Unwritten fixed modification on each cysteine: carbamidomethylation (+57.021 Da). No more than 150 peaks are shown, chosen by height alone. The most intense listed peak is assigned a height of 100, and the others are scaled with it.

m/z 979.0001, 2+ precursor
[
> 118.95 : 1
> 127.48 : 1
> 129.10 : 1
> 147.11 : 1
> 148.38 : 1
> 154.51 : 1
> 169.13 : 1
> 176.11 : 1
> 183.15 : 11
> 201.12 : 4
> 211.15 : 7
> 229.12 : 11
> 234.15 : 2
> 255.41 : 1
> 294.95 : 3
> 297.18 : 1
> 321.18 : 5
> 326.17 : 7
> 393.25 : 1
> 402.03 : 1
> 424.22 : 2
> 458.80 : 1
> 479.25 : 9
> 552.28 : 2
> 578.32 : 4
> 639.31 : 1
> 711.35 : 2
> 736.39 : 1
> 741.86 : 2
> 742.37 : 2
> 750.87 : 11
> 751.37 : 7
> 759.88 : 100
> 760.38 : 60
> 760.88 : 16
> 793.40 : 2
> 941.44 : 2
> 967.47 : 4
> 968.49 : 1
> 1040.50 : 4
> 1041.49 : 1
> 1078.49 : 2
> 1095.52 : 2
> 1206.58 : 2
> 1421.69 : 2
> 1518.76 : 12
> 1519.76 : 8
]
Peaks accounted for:
147.11: y1
234.15: y2
321.18: y3
479.25: y5
578.32: y6
736.39: y8
793.40: y9
967.47: y11
1095.52: y12
1421.69: y15
711.35: y15++
1518.76: y16
759.88: y16++
229.12: b2
326.17: b3
129.10: y1-H2O
1078.49: y12-NH3
1206.58: y13-NH3
750.87: y16-H2O++
201.12: a2
183.15: internal PL-CO
211.15: internal PL
424.22: internal PPTQ
552.28: internal PPTQQ
639.31: internal PPTQQS
760.38: y16++ M+1
760.88: y16++ M+2
1519.76: y16 M+1
Proposed peptides: {"VEPLPPTQQSSGSAVGTSSK": "99%"}
Modifications: none
Precursor mass error: +2.9 ppm
Intensity explained: 90%
Protein match: Prostacyclin receptor (PTGIR, P43119)
Position in protein: 357-376
Precursor neutral mass: 1955.986 Da

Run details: The sample derives from Homo sapiens. The peptide ions were fragmented by HCD.